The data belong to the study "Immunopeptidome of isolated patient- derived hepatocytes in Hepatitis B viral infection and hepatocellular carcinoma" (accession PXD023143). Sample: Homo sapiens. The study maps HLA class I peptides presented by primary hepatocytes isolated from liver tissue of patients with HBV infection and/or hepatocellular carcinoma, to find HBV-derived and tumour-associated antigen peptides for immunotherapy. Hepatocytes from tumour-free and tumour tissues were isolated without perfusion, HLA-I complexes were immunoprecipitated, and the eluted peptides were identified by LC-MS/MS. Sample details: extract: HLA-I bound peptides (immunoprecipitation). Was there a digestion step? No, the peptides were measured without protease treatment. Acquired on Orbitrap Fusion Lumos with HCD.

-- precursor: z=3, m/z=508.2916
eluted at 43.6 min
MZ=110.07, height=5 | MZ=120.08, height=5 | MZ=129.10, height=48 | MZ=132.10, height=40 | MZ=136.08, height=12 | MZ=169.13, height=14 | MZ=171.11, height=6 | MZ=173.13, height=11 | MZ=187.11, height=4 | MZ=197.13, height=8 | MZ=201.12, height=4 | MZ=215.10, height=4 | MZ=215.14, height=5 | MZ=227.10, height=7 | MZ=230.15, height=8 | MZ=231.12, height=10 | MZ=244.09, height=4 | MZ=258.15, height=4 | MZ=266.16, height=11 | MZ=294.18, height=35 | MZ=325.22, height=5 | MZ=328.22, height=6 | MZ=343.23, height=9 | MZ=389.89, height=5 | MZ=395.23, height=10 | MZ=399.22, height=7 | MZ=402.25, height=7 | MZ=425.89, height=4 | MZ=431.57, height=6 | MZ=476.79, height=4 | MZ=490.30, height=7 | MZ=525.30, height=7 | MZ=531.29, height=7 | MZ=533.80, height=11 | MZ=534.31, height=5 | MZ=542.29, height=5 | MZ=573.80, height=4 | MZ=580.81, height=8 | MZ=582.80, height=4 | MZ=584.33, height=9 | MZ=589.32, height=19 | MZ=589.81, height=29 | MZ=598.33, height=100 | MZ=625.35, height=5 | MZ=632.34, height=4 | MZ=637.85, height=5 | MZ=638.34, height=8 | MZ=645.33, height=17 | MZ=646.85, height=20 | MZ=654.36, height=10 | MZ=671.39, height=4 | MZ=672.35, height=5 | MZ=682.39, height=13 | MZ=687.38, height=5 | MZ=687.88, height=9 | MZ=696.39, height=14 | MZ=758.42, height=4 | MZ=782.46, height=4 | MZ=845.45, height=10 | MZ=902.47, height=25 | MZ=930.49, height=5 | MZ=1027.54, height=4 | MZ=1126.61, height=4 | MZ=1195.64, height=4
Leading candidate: KHTSSLKVANEPVL - almost certain
PTMs: none
Formula: C67H115N19O21
Calculated mass: 1521.8515 Da
Mass error: +1.0 ppm
Explained intensity: 52%
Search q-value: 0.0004
Precursor neutral mass: 1521.853 Da
Fragment ions:
m/z 132.10: y1 +L
m/z 328.22: y3 +PV
m/z 266.16: b2 +KH
m/z 654.36: b6
m/z 782.46: b7 +K
m/z 476.79: b9²⁺ +VA
m/z 533.80: b10²⁺ +N
m/z 1195.64: b11 +E
m/z 598.33: b11²⁺
m/z 646.85: b12²⁺ +P
m/z 696.39: b13²⁺ +V
m/z 525.30: b10-NH3²⁺
m/z 589.32: b11-H2O²⁺
m/z 589.81: b11-NH3²⁺
m/z 637.85: b12-H2O²⁺
m/z 638.34: b12-NH3²⁺
m/z 687.38: b13-H2O²⁺
m/z 687.88: b13-NH3²⁺
m/z 169.13: internal PV-CO
m/z 171.11: internal VA
m/z 173.13: internal SL-CO
m/z 197.13: internal PV
m/z 201.12: internal SL
m/z 227.10: internal EP
m/z 244.09: internal NE
m/z 110.07: H immonium